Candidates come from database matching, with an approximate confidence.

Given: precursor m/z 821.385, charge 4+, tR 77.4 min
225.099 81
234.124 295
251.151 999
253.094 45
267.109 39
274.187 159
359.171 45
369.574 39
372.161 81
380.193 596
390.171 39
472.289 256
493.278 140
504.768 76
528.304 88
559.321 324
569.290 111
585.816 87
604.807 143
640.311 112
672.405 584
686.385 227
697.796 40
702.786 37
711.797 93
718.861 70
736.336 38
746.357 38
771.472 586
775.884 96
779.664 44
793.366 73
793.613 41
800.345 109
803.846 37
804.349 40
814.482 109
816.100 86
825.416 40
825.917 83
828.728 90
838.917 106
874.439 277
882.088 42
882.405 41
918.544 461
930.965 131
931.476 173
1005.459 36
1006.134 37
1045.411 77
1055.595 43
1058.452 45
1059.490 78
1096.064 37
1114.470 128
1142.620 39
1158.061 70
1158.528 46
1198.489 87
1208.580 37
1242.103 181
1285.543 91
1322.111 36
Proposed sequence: LHEIM(ox)C(cam)PADDSHLAVEYDDHFVLSPSIR
Probability: 0.99
Close rivals: none in contention
Mods: oxidation on M5 and carbamidomethylation on C6
Molecular formula: C143H216N38O47S2
Theoretical neutral mass: 3281.5121 Da
Bond coverage: 17 of 27
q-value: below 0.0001
Protein match: Polysaccharide biosynthesis protein CapD (Pden_0093, A1AY66)
Location: 257-284
Taxon: Paracoccus denitrificans
Neutral mass: 3281.511 Da
Peaks accounted for: y4 at 472.289; y5 at 559.321; y6 at 672.405; y7 at 771.472; y8 at 918.544; y9 at 1055.595; y9(2+) at 528.304; y10(2+) at 585.816; y14(2+) at 838.917; y15(2+) at 874.439; y20(2+) at 1158.061; y22(2+) at 1242.103; y23(2+) at 1322.111; b2 at 251.151; b3 at 380.193; b4 at 493.278; b5 at 640.311; b6 at 800.345; b10 at 1198.489; b12(2+) at 711.797; b14(2+) at 803.846; b19(2+) at 1114.470; b12-18(2+) at 702.786; SH internal at 225.099; DH internal at 253.094; HE internal at 267.109; EIM(ox)-18 internal at 372.161; EIM(ox) internal at 390.171; b14(2+) isotope at 804.349

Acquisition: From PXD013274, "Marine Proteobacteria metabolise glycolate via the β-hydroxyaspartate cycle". The specimen is from Paracoccus denitrificans PD1222. Sample conditions: strain: PD1222; material: cells; time: mid-exponential phase; extract: SDS lysate, tryptic peptides (SP3). Protease for the digest: trypsin. Analysis was carried out on Q Exactive.